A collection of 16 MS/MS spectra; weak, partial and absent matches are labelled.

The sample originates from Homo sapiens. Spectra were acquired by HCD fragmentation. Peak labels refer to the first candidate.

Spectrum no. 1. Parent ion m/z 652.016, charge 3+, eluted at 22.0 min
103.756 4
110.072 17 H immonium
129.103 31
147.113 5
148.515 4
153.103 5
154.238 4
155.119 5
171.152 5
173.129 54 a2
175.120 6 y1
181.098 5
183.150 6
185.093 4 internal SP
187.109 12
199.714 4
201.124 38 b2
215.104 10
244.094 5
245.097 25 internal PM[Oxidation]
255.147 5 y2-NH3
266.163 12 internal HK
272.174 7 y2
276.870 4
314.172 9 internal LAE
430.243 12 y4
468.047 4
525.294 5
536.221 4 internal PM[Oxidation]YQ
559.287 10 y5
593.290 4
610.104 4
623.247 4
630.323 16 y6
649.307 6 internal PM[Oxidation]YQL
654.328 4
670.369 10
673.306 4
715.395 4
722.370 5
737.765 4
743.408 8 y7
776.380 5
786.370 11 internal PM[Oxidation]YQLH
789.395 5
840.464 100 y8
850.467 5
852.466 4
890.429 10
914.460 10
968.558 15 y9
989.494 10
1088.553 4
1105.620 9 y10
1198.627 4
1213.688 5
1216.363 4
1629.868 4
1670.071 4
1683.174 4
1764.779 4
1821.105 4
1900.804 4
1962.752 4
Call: ISPM[Oxidation]YQLHKPLAEGTPR
Confidence: 99%
Taxon: Homo sapiens | Precursor neutral mass: 1953.026 Da

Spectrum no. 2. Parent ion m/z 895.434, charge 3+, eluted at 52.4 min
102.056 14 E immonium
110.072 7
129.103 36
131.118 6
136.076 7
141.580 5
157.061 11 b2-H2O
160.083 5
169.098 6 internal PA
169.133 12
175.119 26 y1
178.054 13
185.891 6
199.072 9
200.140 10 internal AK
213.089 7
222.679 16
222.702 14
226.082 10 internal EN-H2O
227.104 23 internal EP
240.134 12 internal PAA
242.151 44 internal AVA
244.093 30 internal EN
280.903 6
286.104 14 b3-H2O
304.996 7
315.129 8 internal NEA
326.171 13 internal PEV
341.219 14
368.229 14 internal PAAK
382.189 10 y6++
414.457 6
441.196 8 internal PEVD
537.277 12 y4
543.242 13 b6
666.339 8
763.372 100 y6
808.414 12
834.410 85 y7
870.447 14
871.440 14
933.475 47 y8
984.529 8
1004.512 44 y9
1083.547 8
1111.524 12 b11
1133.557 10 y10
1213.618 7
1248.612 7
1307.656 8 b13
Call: SSEPAAKPEVDPVENEAVAPEFTNR isolated at M+1
Confidence: 90%
Taxon: Homo sapiens | Precursor neutral mass: 2683.280 Da (M+1 peak)

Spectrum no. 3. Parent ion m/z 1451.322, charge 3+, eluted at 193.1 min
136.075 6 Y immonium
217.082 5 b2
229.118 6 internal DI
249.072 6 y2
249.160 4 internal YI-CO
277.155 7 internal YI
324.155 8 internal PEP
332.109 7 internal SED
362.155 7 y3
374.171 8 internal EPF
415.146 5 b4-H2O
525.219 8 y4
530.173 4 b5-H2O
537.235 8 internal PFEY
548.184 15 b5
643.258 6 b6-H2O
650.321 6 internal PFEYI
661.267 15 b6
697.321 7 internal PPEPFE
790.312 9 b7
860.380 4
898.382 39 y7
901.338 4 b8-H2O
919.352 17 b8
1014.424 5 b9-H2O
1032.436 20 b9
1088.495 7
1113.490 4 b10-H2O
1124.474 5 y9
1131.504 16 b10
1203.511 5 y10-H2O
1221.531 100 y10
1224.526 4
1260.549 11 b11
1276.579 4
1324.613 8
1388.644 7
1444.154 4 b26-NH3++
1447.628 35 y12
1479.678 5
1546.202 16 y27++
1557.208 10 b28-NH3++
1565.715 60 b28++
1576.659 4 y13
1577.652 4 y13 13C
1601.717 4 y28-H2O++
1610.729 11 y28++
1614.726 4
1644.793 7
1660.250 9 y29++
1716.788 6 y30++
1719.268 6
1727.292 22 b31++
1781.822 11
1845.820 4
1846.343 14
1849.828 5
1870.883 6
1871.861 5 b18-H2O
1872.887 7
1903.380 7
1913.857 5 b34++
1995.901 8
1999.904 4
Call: DTSEDIEELVEPVAAHGPKIEEEEQEPEPPEPFEYIDD isolated at M+1
Confidence: 90%
Taxon: Homo sapiens | Precursor neutral mass: 4350.944 Da (M+1 peak)

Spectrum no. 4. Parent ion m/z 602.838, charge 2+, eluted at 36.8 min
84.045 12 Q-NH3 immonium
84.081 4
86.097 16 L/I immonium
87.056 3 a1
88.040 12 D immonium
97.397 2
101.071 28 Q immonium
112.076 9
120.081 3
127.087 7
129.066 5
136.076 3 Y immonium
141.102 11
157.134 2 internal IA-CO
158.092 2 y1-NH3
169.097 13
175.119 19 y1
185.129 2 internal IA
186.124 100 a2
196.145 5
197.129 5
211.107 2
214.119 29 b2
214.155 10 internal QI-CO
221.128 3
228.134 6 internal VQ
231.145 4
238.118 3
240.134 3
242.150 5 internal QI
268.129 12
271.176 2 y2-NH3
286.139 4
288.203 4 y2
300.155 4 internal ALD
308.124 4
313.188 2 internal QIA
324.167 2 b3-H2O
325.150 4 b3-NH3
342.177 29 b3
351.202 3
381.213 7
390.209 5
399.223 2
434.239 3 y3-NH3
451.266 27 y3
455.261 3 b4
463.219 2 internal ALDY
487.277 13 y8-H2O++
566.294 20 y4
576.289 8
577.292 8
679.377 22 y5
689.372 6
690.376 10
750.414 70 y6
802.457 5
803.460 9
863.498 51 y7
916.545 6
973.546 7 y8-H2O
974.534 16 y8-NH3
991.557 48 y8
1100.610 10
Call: NVQIALDYLR
Confidence: 99%
Taxon: Homo sapiens | Precursor neutral mass: 1203.661 Da

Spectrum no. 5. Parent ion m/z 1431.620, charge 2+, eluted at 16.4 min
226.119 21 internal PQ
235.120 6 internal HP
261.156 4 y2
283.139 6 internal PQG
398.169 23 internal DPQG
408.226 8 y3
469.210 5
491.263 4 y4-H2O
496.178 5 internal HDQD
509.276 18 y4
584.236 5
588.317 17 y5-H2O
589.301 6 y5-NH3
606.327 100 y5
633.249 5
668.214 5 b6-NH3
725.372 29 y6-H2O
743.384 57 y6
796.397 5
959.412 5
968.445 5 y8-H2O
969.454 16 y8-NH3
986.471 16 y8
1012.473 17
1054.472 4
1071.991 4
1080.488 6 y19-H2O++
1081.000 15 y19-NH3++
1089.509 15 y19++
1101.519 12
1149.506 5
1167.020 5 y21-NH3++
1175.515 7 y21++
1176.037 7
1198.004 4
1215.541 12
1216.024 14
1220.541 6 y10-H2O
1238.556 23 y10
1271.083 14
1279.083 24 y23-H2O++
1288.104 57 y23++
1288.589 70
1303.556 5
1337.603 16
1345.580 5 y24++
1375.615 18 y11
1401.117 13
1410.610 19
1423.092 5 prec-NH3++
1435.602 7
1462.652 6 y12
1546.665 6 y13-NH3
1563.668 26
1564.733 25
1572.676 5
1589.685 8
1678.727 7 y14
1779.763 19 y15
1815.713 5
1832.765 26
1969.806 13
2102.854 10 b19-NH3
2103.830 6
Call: [Carbamyl]-EDPQGDAAQKTDTSHHDQDHPTFNK
Confidence: 99%
Taxon: Homo sapiens | Precursor neutral mass: 2861.225 Da

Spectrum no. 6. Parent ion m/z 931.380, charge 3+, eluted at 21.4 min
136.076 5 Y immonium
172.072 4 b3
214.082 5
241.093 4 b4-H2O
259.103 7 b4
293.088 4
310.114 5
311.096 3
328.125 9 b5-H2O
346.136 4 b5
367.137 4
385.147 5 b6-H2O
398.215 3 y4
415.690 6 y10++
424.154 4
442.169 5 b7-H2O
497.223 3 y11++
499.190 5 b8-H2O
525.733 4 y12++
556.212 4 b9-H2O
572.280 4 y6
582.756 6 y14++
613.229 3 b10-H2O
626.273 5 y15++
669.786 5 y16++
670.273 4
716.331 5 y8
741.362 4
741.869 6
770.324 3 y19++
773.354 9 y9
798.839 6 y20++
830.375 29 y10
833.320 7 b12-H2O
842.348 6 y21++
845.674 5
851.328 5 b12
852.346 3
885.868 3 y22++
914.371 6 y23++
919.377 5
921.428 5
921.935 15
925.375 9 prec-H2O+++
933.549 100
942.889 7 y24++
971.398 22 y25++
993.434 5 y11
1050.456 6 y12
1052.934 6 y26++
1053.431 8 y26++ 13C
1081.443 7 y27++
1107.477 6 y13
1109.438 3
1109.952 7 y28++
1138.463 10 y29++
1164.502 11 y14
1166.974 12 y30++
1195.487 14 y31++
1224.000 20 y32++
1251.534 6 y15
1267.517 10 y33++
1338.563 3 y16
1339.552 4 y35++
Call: GGGSSGGGGGGYGGGSSGGGSSSGGGYGGGSSSGGHK
Confidence: 99%
Taxon: Homo sapiens | Precursor neutral mass: 2791.118 Da

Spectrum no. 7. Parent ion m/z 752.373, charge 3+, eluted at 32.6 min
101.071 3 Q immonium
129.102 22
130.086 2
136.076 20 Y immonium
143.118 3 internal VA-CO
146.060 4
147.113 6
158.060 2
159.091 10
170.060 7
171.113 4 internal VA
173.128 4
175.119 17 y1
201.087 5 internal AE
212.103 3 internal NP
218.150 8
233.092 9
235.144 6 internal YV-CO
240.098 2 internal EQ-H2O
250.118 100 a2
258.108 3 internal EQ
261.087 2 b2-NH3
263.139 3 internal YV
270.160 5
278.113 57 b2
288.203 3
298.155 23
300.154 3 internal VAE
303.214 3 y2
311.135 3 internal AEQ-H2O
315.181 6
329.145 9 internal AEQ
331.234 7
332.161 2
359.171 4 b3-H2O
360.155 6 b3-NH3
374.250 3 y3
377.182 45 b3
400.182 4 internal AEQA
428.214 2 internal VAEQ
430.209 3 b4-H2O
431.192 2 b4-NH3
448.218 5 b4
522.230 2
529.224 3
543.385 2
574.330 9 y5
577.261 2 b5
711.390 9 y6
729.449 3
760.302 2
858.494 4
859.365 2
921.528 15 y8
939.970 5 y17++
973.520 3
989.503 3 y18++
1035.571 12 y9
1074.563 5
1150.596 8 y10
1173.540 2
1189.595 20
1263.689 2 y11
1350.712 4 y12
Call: NYVAEQAESIDNPLHEAAKR
Confidence: 99%
Taxon: Homo sapiens | Precursor neutral mass: 2254.097 Da

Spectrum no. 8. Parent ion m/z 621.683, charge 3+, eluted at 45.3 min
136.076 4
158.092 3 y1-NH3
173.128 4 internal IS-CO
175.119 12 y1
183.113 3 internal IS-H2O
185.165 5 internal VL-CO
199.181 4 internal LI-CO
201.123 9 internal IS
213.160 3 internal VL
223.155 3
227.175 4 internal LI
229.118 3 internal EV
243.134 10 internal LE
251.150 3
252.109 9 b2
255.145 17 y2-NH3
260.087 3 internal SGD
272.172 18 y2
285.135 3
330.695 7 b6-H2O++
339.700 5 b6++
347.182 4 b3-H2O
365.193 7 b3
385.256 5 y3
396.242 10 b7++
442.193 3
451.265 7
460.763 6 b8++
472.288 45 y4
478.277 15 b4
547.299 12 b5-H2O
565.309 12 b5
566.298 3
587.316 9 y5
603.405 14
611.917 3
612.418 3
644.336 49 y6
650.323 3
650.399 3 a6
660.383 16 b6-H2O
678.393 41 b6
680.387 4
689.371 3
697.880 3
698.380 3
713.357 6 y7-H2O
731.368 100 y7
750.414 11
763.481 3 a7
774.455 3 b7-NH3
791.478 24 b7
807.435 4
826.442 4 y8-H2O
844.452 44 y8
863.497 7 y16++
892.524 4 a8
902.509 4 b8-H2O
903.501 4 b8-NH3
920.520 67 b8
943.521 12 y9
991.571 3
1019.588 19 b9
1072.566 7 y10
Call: HNLISLLEVLSGDSLPR
Confidence: 99%
Taxon: Homo sapiens | Precursor neutral mass: 1862.027 Da

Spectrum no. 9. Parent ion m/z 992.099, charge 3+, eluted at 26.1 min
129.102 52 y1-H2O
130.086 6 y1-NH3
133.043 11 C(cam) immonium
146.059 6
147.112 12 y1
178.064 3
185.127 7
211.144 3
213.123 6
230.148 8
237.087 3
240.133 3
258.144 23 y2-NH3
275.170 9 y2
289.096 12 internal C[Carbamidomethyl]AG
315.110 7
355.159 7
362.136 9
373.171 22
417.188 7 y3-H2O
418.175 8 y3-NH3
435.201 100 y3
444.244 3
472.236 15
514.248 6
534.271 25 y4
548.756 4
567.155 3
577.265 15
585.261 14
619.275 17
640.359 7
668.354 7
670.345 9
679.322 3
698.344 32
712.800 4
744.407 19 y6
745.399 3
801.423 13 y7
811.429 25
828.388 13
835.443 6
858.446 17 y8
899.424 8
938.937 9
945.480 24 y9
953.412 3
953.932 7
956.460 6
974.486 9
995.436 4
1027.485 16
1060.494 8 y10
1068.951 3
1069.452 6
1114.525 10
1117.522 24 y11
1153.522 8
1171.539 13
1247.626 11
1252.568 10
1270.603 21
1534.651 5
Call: SSITDSM[Oxidation]IC[Carbamidomethyl]AGGAGASSC[Carbamidomethyl]QGDSGGPLVC[Carbamidomethyl]QK
Confidence: 90%
Taxon: Homo sapiens | Precursor neutral mass: 2973.275 Da

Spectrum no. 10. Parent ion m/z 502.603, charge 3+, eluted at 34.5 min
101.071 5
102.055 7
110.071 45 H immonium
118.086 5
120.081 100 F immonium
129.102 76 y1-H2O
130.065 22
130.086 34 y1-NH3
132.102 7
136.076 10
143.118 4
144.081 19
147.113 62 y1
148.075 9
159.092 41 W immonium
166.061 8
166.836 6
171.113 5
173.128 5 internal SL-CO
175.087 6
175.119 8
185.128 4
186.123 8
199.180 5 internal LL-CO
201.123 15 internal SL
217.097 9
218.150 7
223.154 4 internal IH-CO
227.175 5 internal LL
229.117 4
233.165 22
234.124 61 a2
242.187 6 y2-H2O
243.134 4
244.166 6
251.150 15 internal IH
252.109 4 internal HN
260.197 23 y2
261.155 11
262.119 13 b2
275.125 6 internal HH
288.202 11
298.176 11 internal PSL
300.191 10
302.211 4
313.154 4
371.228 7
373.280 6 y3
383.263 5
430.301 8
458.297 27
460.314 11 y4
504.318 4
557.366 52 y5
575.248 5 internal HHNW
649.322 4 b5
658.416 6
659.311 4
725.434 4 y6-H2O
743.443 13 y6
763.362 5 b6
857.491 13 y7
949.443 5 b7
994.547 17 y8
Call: NFIHHNWPSLLK
Confidence: 99%
Taxon: Homo sapiens | Precursor neutral mass: 1504.787 Da

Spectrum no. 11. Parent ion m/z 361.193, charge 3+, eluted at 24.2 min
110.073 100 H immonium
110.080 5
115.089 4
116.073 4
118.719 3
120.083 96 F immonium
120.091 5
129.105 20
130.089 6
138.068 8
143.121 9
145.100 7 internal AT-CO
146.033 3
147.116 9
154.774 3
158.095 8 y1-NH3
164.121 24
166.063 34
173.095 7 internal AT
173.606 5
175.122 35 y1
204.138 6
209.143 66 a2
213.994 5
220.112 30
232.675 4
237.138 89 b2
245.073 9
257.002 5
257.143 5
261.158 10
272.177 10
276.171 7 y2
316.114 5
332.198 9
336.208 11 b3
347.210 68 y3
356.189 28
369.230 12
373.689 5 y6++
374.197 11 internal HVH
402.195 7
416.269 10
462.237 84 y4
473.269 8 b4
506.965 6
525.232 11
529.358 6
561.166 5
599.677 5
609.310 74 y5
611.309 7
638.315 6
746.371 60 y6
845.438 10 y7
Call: VHVHFDATR
Confidence: 99%
Taxon: Homo sapiens | Precursor neutral mass: 1080.557 Da

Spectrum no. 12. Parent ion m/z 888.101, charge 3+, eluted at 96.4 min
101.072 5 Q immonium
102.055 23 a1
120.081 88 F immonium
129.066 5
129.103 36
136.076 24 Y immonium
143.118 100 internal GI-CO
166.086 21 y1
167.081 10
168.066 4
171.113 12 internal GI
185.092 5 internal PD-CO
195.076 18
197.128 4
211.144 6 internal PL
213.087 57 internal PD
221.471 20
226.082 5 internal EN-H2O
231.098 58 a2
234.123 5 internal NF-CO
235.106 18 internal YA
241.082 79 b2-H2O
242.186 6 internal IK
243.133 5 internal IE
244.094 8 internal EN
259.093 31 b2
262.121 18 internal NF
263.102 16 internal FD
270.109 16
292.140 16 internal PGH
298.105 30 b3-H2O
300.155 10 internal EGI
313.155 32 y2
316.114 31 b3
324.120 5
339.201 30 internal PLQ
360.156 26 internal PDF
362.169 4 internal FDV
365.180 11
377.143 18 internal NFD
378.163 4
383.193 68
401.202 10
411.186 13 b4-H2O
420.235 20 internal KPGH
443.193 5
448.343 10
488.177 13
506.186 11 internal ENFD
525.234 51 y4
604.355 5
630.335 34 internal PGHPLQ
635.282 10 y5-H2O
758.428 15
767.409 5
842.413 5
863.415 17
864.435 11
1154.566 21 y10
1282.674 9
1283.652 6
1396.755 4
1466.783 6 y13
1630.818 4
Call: EEGIENFDVYAIKPGHPLQPDFF
Confidence: 90%
Taxon: Homo sapiens | Precursor neutral mass: 2661.281 Da

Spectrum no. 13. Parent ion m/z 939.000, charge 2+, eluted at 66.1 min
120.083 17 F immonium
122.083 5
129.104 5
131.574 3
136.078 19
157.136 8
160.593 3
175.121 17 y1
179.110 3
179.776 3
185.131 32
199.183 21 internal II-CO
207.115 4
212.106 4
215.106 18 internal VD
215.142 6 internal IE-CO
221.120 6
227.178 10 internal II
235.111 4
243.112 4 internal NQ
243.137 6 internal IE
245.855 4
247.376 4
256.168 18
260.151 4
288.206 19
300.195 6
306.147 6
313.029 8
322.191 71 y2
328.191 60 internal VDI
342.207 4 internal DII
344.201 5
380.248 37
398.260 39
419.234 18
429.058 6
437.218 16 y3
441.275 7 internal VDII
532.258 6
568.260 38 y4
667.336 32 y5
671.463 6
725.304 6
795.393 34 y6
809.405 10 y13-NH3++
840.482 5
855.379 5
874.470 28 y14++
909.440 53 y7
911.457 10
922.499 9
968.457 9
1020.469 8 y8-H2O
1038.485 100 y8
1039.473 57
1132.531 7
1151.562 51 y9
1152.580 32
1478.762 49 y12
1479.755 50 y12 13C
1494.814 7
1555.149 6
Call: KIRVDIIENQVMDFR isolated at M+1
Confidence: 90%
Taxon: Homo sapiens | Precursor neutral mass: 1875.985 Da (M+1 peak)

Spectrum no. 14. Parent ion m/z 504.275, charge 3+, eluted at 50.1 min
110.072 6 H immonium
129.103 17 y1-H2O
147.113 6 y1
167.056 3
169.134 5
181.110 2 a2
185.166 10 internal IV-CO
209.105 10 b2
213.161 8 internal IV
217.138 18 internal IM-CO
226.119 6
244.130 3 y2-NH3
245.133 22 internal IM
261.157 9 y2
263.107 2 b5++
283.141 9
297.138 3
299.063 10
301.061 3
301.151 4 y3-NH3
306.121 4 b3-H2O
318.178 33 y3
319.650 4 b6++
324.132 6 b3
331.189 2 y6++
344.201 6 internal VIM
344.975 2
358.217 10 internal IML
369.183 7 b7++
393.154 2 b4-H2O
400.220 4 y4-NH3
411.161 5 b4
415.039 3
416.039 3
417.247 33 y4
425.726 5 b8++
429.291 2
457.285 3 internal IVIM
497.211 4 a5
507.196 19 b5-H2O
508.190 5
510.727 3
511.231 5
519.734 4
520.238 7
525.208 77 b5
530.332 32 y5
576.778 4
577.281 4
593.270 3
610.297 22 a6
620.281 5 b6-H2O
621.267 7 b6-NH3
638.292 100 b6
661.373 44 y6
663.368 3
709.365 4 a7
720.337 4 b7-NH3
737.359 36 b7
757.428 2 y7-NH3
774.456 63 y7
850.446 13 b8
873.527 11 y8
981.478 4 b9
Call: HADSNIVIMLVGNK
Confidence: 99%
Precursor neutral mass: 1509.803 Da

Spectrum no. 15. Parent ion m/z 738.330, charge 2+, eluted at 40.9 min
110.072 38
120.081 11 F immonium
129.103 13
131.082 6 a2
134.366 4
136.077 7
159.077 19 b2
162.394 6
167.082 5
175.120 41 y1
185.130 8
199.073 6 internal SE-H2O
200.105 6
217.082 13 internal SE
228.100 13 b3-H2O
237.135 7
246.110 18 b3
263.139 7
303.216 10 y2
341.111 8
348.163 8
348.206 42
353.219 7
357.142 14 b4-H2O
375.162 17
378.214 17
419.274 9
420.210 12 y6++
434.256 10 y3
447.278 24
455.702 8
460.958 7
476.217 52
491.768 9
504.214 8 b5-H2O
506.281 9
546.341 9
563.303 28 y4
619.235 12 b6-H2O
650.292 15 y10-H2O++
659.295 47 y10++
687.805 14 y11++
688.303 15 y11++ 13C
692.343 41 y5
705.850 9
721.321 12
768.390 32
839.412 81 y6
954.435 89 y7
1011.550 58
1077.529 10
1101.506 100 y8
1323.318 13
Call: TGSEFDFEEMKR
Confidence: 99%
Taxon: Homo sapiens | Precursor neutral mass: 1474.645 Da

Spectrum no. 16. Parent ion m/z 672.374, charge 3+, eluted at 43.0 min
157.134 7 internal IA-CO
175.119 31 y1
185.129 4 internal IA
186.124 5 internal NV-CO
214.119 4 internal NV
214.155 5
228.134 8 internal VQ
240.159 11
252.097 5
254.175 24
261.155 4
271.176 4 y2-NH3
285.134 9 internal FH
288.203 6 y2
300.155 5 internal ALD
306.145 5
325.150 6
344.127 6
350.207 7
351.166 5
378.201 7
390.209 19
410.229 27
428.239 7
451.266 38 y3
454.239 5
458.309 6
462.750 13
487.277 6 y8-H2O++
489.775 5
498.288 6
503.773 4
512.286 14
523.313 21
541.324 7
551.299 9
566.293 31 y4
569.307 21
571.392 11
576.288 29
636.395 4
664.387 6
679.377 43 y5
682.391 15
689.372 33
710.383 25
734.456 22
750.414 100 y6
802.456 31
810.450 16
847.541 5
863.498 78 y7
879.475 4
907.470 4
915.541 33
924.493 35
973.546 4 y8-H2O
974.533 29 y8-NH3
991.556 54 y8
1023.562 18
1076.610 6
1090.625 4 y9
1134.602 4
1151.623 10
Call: RFHKLQNVQIALDYLR isolated at M+1
Confidence: 45%
Competing matches: RFHKLQ[Deamidated]NVQIALDYLR, 25%; RFHKLQN[Deamidated]VQIALDYLR, 15%
Taxon: Homo sapiens | Precursor neutral mass: 2014.100 Da (M+1 peak)